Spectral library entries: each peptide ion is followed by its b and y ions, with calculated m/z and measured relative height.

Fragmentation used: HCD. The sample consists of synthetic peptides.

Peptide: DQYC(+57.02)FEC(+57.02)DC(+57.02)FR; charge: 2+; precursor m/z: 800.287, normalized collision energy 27
175.119 | 11 (y1); 244.093 | 100 (b2); 322.187 | 9 (y2); 407.156 | 24 (b3); 482.218 | 20 (y3); 567.187 | 7 (b4); 597.245 | 22 (y4); 678.744 | 20 (y9^2+); 757.276 | 44 (y5); 886.318 | 59 (y6);
1033.387 | 90 (y7); 1193.417 | 82 (y8); 1356.481 | 52 (y9)

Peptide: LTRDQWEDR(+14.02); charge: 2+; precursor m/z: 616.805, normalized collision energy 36
189.135 | 100 (y1); 215.139 | 5 (b2); 304.162 | 50 (y2); 371.240 | 4 (b3); 433.204 | 6 (y3); 486.267 | 18 (b4); 509.739 | 5 (y7^2+); 614.326 | 5 (b5); 619.283 | 13 (y4); 747.342 | 22 (y5);
800.405 | 7 (b6); 862.369 | 31 (y6); 929.448 | 30 (b7); 1044.474 | 49 (b8)

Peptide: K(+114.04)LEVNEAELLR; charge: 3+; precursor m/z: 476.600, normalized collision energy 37
175.119 | 44 (y1); 288.203 | 27 (y2); 356.229 | 17 (b2); 401.287 | 61 (y3); 414.217 | 1 (b6^2+); 485.272 | 42 (b3); 530.330 | 100 (y4); 584.340 | 20 (b4); 601.367 | 57 (y5); 698.383 | 16 (b5);
730.409 | 15 (y6); 827.426 | 12 (b6); 844.452 | 7 (y7); 943.521 | 1 (y8)

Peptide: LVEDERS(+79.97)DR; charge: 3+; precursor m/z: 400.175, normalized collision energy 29
175.119 | 100 (y1); 213.160 | 38 (b2); 290.146 | 34 (y2); 371.648 | 22 (y5^2+); 429.161 | 12 (y6^2+); 493.682 | 33 (y7^2+); 543.217 | 39 (y8^2+)

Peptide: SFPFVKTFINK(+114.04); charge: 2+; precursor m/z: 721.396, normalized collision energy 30
235.108 | 13 (b2); 261.156 | 40 (y1); 332.160 | 3 (b3); 375.199 | 34 (y2); 479.229 | 3 (b4); 482.285 | 1 (y7^2+); 488.283 | 6 (y3); 555.819 | 1 (y8^2+); 578.297 | 5 (b5); 604.345 | 100 (y9^2+);
635.351 | 4 (y4); 677.880 | 3 (y10^2+); 736.399 | 7 (y5); 807.440 | 3 (b7); 864.494 | 17 (y6); 954.508 | 4 (b8); 963.562 | 20 (y7); 1067.592 | 5 (b9); 1110.631 | 11 (y8); 1181.635 | 3 (b10);
1207.683 | 34 (y9)

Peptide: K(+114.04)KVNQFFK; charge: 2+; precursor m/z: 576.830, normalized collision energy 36
147.113 | 100 (y1); 292.679 | 17 (b4^2+); 294.181 | 100 (y2); 342.179 | 23 (y5^2+); 356.709 | 30 (b5^2+); 371.240 | 38 (b2); 430.243 | 6 (b6^2+); 441.250 | 35 (y3); 455.761 | 3 (y7^2+); 470.309 | 24 (b3);
569.308 | 8 (y4); 584.351 | 31 (b4); 683.351 | 37 (y5); 712.410 | 73 (b5); 782.420 | 67 (y6); 859.478 | 58 (b6); 910.515 | 7 (y7); 1006.547 | 13 (b7)

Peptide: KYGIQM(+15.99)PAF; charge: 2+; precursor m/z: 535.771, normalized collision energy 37
166.086 | 50 (y1); 237.123 | 11 (y2); 292.166 | 6 (b2); 295.668 | 66 (b5^2+); 334.176 | 35 (y3); 349.187 | 5 (b3); 369.186 | 71 (b6^2+); 462.271 | 32 (b4); 481.212 | 5 (y4); 590.330 | 96 (b5);
609.270 | 9 (y5); 737.365 | 100 (b6); 905.455 | 6 (b8)

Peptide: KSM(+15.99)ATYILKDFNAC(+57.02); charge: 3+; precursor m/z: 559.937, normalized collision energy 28
179.048 | 100 (y1); 250.086 | 21 (y2); 363.170 | 1 (b3); 364.129 | 1 (y3); 406.205 | 2 (b7^2+); 434.207 | 4 (b4); 535.254 | 9 (b5); 584.308 | 7 (b10^2+); 657.842 | 6 (b11^2+); 698.318 | 26 (b6);
714.863 | 11 (b12^2+); 750.382 | 14 (b13^2+); 754.319 | 6 (y6); 811.402 | 16 (b7); 867.403 | 7 (y7); 924.486 | 13 (b8); 980.487 | 1 (y8)

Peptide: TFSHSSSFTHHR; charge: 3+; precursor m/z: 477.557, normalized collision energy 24
175.119 | 7 (y1); 225.122 | 6 (y3^2+); 249.123 | 15 (b2); 275.646 | 5 (y4^2+); 312.178 | 7 (y2); 336.155 | 2 (b3); 392.696 | 2 (y6^2+); 436.212 | 2 (y7^2+); 449.237 | 11 (y3); 473.214 | 2 (b4);
479.728 | 18 (y8^2+); 548.258 | 23 (y9^2+); 550.284 | 8 (y4); 560.246 | 4 (b5); 591.774 | 100 (y10^2+); 628.776 | 2 (b11^2+); 665.308 | 6 (y11^2+); 697.353 | 2 (y5); 734.310 | 3 (b7); 871.417 | 3 (y7);
881.379 | 3 (b8); 958.449 | 8 (y8)

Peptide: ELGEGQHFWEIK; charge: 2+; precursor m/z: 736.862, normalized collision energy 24
147.113 | 43 (y1); 243.134 | 14 (b2); 260.197 | 71 (y2); 389.239 | 19 (y3); 429.198 | 10 (b4); 522.767 | 14 (y8^2+); 575.319 | 29 (y4); 587.288 | 10 (y9^2+); 607.267 | 10 (b10^2+); 614.278 | 5 (b6);
615.799 | 100 (y10^2+); 663.809 | 5 (b11^2+); 672.341 | 33 (y11^2+); 722.387 | 33 (y5); 751.337 | 19 (b7); 859.446 | 33 (y6); 898.405 | 19 (b8); 987.505 | 5 (y7); 1044.526 | 33 (y8); 1084.485 | 14 (b9);
1213.527 | 43 (b10); 1230.590 | 33 (y10); 1326.611 | 24 (b11)

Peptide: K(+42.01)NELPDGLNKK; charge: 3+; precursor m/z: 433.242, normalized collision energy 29
147.113 | 7 (y1); 251.671 | 3 (y4^2+); 275.208 | 7 (y2); 280.182 | 29 (y5^2+); 285.156 | 52 (b2); 386.222 | 64 (y7^2+); 389.251 | 23 (y3); 414.198 | 100 (b3); 442.764 | 8 (y8^2+); 502.335 | 6 (y4);
507.285 | 5 (y9^2+); 527.282 | 44 (b4); 559.356 | 42 (y5); 564.306 | 8 (y10^2+); 674.383 | 46 (y6); 771.436 | 63 (y7); 796.384 | 3 (b7); 884.520 | 6 (y8)

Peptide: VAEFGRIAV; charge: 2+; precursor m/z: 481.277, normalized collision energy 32
118.086 | 8 (y1); 171.113 | 55 (b2); 189.123 | 5 (y2); 300.155 | 10 (b3); 330.677 | 2 (b6^2+); 331.703 | 2 (y6^2+); 458.309 | 2 (y4); 515.330 | 38 (y5); 660.346 | 6 (b6); 662.398 | 82 (y6);
773.430 | 16 (b7); 791.441 | 100 (y7); 844.468 | 5 (b8); 862.478 | 70 (y8)

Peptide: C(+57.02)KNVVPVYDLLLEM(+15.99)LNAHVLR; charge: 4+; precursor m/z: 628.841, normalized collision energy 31
175.119 | 31 (y1); 288.203 | 27 (y2); 289.133 | 9 (b2); 298.187 | 4 (y5^2+); 301.160 | 5 (b5^2+); 349.686 | 19 (b6^2+); 355.209 | 6 (y6^2+); 387.271 | 16 (y3); 399.221 | 6 (b7^2+); 403.176 | 8 (b3);
485.269 | 20 (y8^2+); 502.244 | 73 (b4); 524.330 | 34 (y4); 538.266 | 22 (b9^2+); 549.790 | 49 (y9^2+); 594.808 | 8 (b10^2+); 595.367 | 26 (y5); 601.313 | 100 (b5); 606.332 | 94 (y10^2+); 638.017 | 20 (y16^3+);
662.874 | 59 (y11^2+); 698.365 | 11 (b6); 709.410 | 41 (y6); 719.416 | 26 (y12^2+); 776.929 | 26 (y13^2+); 797.434 | 39 (b7); 822.494 | 36 (y7); 858.461 | 43 (y14^2+); 907.995 | 6 (y15^2+); 956.522 | 32 (y16^2+);
969.530 | 26 (y8); 1075.524 | 21 (b9); 1098.572 | 38 (y9); 1188.608 | 6 (b10); 1211.656 | 22 (y10); 1324.741 | 8 (y11)

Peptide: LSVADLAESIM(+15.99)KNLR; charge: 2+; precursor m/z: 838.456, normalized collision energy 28
175.119 | 24 (y1); 201.123 | 24 (b2); 288.203 | 10 (y2); 300.192 | 19 (b3); 371.229 | 19 (b4); 402.246 | 24 (y3); 486.256 | 52 (b5); 530.341 | 24 (y4); 539.290 | 29 (y9^2+); 595.832 | 48 (y10^2+);
599.340 | 19 (b6); 653.345 | 33 (y11^2+); 670.377 | 14 (b7); 677.376 | 33 (y5); 688.864 | 76 (y12^2+); 738.398 | 67 (y13^2+); 781.914 | 48 (y14^2+); 790.460 | 24 (y6); 799.420 | 14 (b8); 877.492 | 71 (y7);
1006.535 | 81 (y8); 1077.572 | 100 (y9); 1190.656 | 33 (y10); 1305.683 | 38 (y11); 1376.720 | 29 (y12); 1501.793 | 5 (b14)